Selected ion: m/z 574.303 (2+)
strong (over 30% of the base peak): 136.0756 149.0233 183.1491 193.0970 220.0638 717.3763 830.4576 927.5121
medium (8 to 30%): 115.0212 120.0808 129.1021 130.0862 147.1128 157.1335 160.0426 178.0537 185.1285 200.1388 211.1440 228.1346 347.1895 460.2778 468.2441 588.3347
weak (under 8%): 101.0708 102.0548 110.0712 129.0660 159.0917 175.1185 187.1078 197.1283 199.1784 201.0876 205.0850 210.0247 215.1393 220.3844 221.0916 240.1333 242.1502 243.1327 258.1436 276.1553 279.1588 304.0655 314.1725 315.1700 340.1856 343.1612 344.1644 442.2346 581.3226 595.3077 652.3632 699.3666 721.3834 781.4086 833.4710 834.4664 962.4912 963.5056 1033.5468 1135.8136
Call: GYPIEQLAEK 99%
Formula: C52H82N12O17 | Backbone bonds with an ion: 8 of 9 | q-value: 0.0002 | Observed mass: 1146.591 Da | Residues the ladder does not order: G1-Y2
Annotation: immonium Q at 101.0708 | immonium E at 102.0548 | y1-18 at 129.1021 | y1-17 at 130.0862 | immonium Y at 136.0756 | y1 at 147.1128 | LA-28 internal at 157.1335 | PI-28 internal at 183.1491 | LA internal at 185.1285 | a2 at 193.0970 | AE internal at 201.0876 | PI internal at 211.1440 | IE-28 internal at 215.1393 | b2 at 221.0916 | QL internal at 242.1502 | IE internal at 243.1327 | y2-18 at 258.1436 | y2 at 276.1553 | LAE internal at 314.1725 | PIE internal at 340.1856 | y3 at 347.1895 | y4 at 460.2778 | PIEQ internal at 468.2441 | y5 at 588.3347 | PIEQLA internal at 652.3632 | y6-18 at 699.3666 | y6 at 717.3763 | y7 at 830.4576 | y8 at 927.5121

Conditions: Enzyme: trypsin. MS used: Orbitrap Fusion. These are deconvoluted peaks, so an ion of higher charge, the precursor included, can appear at its 1+ m/z.